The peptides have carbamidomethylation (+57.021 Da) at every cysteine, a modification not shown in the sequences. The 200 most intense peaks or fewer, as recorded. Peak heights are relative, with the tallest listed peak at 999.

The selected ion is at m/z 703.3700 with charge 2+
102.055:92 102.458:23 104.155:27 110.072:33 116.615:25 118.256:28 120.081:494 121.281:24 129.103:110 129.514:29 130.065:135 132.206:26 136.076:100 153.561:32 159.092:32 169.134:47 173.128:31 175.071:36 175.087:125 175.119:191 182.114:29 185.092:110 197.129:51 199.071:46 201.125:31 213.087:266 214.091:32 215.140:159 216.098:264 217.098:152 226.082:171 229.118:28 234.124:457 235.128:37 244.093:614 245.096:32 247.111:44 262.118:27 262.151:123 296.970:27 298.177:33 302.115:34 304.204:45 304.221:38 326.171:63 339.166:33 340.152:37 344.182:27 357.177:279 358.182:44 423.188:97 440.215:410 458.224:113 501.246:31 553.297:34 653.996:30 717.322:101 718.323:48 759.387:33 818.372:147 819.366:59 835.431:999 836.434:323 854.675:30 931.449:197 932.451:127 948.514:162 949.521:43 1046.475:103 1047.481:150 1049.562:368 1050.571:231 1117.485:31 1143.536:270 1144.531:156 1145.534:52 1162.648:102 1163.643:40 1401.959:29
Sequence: NEITIPVTFESR (almost certain, 99%)
Calculated monoisotopic mass: 1404.7249 Da | Error: +0.4 ppm | Explained intensity: 59% | Bonds covered: 6 of 11 | Protein match: Heat shock protein beta-1 (HSPB1, P04792) | Cleavage: one end was not made by the enzyme | Residues whose order the peaks leave open: N1-E2, P6-E10
Peak annotations: y1 (175.119) | y2 (262.151) | y7 (835.431) | y8 (948.514) | y9 (1049.562) | y10 (1162.648) | b2 (244.093) | b3 (357.177) | b4 (458.224) | b2-H2O (226.082) | b3-H2O (339.166) | b3-NH3 (340.152) | b4-H2O (440.215) | b5-H2O (553.297) | a2 (216.098) | internal-PV-CO (169.134) | internal-VT-CO (173.128) | internal-PV (197.129) | internal-VT (201.125) | internal-IT (215.140) | internal-PVT (298.177) | internal-EIT-H2O (326.171) | internal-EIT (344.182) | immonium E (102.055) | immonium F (120.081) | b2+i (245.096) | b3+i (358.182) | y7+i (836.434) | y8+i (949.521) | y9+i (1050.571) | y10+i (1163.643)

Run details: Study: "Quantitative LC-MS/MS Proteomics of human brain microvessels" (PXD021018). Species: Homo sapiens. Proteins were proteolysed with trypsin. The fragmentation method was HCD, and the measurements were made on Q Exactive HF.